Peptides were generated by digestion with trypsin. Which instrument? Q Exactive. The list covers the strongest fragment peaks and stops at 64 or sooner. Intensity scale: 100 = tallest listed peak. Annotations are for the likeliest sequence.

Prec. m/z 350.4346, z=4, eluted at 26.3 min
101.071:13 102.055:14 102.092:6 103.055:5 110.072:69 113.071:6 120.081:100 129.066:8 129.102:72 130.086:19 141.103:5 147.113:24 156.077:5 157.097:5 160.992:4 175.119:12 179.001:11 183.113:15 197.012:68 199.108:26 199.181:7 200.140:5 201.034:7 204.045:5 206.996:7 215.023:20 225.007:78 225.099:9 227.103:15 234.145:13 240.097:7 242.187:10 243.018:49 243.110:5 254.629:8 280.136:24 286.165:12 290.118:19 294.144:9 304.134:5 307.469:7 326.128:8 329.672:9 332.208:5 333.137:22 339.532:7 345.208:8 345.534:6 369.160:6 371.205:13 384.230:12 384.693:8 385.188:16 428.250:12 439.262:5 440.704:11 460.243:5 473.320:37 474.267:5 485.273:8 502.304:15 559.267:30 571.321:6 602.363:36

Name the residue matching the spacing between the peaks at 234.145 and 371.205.
Taking the difference yields 137.060, in agreement with histidine (H), residue mass 137.059.

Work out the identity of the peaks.
101.071 imm. Q; 102.055 imm. E; 110.072 imm. H; 129.102 y1-H2O; 130.086 y1-NH3; 147.113 y1; 234.145 y2; 242.187 b2; 243.110 y4-NH3++; 280.136 y5++; 326.128 int. GMH; 329.672 y6++; 371.205 y3; 384.693 y7-H2O++; 385.188 y7-NH3++; 428.250 b4; 485.273 b5; 559.267 y5

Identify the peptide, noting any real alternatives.
KLEGGQQVGMHSK
Conf.: 99%
Other candidates: none

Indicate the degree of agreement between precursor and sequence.
Calc. m/z 350.4344, error +0.5 ppm.

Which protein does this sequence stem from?
Serine/threonine-protein kinase Nek9 (NEK9, Q8TD19, Homo sapiens), residues 933 to 945.

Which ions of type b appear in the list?
b2, b4 and b5.

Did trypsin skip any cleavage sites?
1, located after K1.